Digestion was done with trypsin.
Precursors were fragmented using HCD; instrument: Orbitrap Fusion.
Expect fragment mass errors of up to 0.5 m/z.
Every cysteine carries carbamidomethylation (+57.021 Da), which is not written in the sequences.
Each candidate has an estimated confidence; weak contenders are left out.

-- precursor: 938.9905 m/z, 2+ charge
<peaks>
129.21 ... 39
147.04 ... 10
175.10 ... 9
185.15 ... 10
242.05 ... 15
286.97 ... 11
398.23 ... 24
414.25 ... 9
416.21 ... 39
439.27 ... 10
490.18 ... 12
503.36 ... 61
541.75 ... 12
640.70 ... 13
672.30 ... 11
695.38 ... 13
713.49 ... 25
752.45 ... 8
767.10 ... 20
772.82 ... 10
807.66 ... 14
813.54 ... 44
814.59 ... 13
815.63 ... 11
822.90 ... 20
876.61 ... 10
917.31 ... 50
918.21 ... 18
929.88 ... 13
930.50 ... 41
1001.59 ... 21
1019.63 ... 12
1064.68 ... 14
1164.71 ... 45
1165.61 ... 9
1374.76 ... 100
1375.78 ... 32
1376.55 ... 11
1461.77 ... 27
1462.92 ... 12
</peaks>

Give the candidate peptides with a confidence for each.
TDKASPIYGMPILDVEK (confidence 99%)

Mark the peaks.
y1 at 147.04, y4 at 490.18, y7 at 813.54, y9 at 1001.59, y10 at 1164.71, y12 at 1374.76, y13 at 1461.77, y14++ at 767.10, b4 at 416.21, b5 at 503.36, b7 at 713.49, b8 at 876.61, b10 at 1064.68, y1-H2O at 129.21, b4-H2O at 398.23, b7-H2O at 695.38, parent-H2O++ at 929.88, y7 isotope at 814.59, y10 isotope at 1165.61, y12 isotope at 1375.78, y13 isotope at 1462.92

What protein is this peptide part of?
NAD(P) transhydrogenase subunit beta (pntB, A0A1S1P869), residues 404 to 420.

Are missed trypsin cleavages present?
Missed cleavages: 1; C-terminal to K3.

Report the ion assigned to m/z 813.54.
That peak, m/z 813.54, is y7: the last 7 residues (PILDVEK), charge 1+.